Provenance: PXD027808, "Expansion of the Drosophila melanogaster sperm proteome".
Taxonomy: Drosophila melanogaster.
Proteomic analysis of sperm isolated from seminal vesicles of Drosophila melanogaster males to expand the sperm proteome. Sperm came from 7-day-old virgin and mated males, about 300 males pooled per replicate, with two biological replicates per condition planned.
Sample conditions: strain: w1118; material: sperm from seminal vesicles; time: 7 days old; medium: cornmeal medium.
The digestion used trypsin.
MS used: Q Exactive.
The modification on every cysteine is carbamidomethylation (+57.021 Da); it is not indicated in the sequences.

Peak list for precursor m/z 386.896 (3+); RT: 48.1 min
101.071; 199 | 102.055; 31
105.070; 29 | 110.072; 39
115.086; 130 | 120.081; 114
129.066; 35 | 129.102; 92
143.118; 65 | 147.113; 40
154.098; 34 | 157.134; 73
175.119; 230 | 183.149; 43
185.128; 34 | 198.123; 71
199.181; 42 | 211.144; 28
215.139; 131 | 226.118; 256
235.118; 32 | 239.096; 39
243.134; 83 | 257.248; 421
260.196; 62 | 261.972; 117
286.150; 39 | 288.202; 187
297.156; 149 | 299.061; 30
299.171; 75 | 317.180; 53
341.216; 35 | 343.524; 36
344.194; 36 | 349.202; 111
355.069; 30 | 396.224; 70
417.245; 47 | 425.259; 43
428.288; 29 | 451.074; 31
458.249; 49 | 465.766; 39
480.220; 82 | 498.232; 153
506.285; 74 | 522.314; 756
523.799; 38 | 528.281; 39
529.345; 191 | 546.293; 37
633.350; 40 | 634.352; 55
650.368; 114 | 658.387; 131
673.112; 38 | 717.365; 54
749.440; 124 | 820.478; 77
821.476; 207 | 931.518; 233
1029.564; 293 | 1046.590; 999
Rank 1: IPQAVQPHLR
How sure: high, 99%
Lower-ranked matches: none found
Mods: none | Theoretical neutral mass: 1157.6669 Da | Backbone bonds with an ion: 9 of 9 | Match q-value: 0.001 | Protein match: Dynein heavy chain at 16F (Dhc16F, Q9VWZ3) | Location: 1155-1164 | Species: Drosophila melanogaster | Observed mass: 1157.666 Da
Peaks accounted for:
y1 +R 175.12
y2 +L 288.20
y3 +H 425.26
y4 +P 522.31
y5 +Q 650.37
y6 +V 749.44
y7 +A 820.48
y9^3+ +PQ 349.20
b2 +IP 211.14
y5-NH3 633.35
y5-NH3^2+ 317.18
a2 183.15
int PQA 297.16
int QAV 299.17
int PQAV 396.22
Imm-Q 101.07
Imm-H 110.07